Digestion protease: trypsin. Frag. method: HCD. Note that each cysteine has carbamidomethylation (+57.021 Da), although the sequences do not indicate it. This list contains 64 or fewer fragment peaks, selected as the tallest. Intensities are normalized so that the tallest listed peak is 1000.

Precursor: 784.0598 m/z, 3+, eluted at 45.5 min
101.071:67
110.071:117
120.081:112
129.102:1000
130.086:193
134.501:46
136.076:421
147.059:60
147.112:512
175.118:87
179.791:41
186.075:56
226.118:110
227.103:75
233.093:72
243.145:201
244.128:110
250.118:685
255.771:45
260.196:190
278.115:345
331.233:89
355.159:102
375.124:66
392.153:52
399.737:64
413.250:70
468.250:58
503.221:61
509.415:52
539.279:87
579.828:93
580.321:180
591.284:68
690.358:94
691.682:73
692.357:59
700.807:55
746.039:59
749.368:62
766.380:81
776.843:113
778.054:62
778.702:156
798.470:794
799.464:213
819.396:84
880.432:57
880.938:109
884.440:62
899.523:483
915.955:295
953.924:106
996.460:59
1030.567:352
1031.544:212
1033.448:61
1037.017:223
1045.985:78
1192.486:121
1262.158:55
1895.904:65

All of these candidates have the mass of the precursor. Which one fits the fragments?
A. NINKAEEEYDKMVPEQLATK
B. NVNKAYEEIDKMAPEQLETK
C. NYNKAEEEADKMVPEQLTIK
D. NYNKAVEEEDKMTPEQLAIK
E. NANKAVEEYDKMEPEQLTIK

D fits best. How many b and y ions does each candidate match? 1 for A, 4 for B, 9 for C, 20 for D and 3 for E.

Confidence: secure
Annotated peaks: 129.10 y1-18, 798.47 y7, 250.12 a2, 147.11 y1, 899.52 y8, 136.08 immonium Y, 1030.57 y9, 278.12 b2, 915.96 y16^2, 1037.02 y18^2, 243.15 int(NK), 130.09 y1-17, 260.20 y2, 776.84 b13^2, 244.13 int(DK), 880.94 y15^2 13C, 953.92 b16^2, 355.16 int(PEQ), 690.36 b6, 579.83 y10^2, 331.23 y3, 539.28 int(PEQLA), 819.40 b7, 766.38 y13^2, 1045.99 b18^2, 227.10 int(PE), 691.68 y18^3, 233.09 int(MT), 413.25 int(NKAV), 591.28 b5, 101.07 immonium Q, 375.12 b3-17, 399.74 y7^2, 778.05 precursor-18^3, 503.22 b4-17, 746.04 y19^3, 880.43 y15^2, 392.15 b3